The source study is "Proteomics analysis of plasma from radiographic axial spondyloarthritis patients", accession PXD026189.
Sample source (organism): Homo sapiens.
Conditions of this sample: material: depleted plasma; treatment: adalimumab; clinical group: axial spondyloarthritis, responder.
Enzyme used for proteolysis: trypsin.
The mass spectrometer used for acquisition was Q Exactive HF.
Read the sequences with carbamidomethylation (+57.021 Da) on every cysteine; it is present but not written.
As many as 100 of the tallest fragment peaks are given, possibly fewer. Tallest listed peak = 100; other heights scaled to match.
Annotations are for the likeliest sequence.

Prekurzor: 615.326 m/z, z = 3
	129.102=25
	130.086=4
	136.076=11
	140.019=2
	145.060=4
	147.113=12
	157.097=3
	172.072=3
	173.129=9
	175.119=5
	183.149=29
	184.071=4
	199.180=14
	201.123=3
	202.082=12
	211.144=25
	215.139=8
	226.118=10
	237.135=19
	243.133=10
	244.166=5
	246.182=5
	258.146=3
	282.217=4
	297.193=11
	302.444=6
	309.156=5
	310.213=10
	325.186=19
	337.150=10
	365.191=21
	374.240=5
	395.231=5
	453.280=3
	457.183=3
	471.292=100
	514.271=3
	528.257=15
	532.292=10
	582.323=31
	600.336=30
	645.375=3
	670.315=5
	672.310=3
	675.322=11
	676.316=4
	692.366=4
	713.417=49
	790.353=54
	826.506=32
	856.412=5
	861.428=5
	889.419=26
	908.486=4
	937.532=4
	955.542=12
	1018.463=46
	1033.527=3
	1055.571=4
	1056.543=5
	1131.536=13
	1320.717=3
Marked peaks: 147.113 [y1] | 246.182 [y2] | 374.240 [y4] | 471.292 [y5] | 600.336 [y6] | 713.417 [y7] | 826.506 [y8] | 955.542 [y9] | 237.135 [b2] | 365.191 [b3] | 528.257 [b4] | 675.322 [b5] | 790.353 [b6] | 889.419 [b7] | 1018.463 [b8] | 1131.536 [b9] | 129.102 [y1-H2O] | 130.086 [y1-NH3] | 937.532 [y9-H2O] | 861.428 [a7] | 215.139 [internal-EL-CO] | 226.118 [internal-PGA] | 243.133 [internal-EL] | 325.186 [internal-PGAV] | 136.076 [imm Y]
Peptide call: VHQYFN(+0.98)VELIQ(+0.98)PGAVK
Confidence in the match: very strong, 98%
Modified residues: deamidation on N6 and deamidation on Q11; Molecular formula: C86H130N20O25; Theoretical neutral mass: 1842.9516 Da; Explained intensity: 67%; Cleavages seen: 13 of 15; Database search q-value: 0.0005; Source protein: Complement C3 (C3, P01024); Position in protein: 1463-1478; Taxon: Homo sapiens; Observed mass: 1842.956 Da